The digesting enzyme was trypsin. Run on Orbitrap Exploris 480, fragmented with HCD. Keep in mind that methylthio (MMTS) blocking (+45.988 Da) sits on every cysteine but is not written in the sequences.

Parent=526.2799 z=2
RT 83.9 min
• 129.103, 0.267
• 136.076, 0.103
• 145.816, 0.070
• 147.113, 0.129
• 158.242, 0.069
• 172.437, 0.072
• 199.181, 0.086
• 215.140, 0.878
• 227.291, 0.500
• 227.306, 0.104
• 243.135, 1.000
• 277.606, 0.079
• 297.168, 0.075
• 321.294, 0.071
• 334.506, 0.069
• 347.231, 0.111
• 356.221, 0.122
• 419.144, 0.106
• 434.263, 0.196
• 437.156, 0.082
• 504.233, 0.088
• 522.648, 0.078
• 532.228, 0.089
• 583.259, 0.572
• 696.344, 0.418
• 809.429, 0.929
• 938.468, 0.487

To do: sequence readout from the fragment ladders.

The precursor ion (m/z 526.2799, charge 2+) has a neutral mass of 1050.545 Da.

For the y series, read from the C-terminus and start from water plus a proton (19.018):
y1 147.113: +128.095 = K
y3 347.231: +200.118 = a gap (could be L/I + S, or T + V, in either order)
y4 434.263: +87.032 = S
y5 583.259: +148.996 = C(+45.99)
y6 696.344: +113.085 = L/I
y7 809.429: +113.085 = L/I
y8 938.468: +129.039 = E
How far from the last y ion to MH+? 113.08 = L/I

b ions in order from the N-terminus, measured from a proton (1.007):
b2 243.135: +242.128 = a gap (could be E + L/I, or K + N, in either order)
b3 356.221: +113.086 = L/I

Together the steps give LELLCS<200.118>K, with each open stretch written as its mass. L = Leu or Ile.

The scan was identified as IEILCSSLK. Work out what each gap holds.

200.118 = SL (calculated 200.116)
The peptide's calculated mass is 1050.545 Da.

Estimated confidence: confident, 99%
Annotation:
ion	m/z
y1-H2O	129.10
y1	147.11
a2	215.14
b2	243.14
y3	347.23
b3	356.22
y4	434.26
LCSS internal	437.16
y5	583.26
y6	696.34
y7	809.43
y8	938.47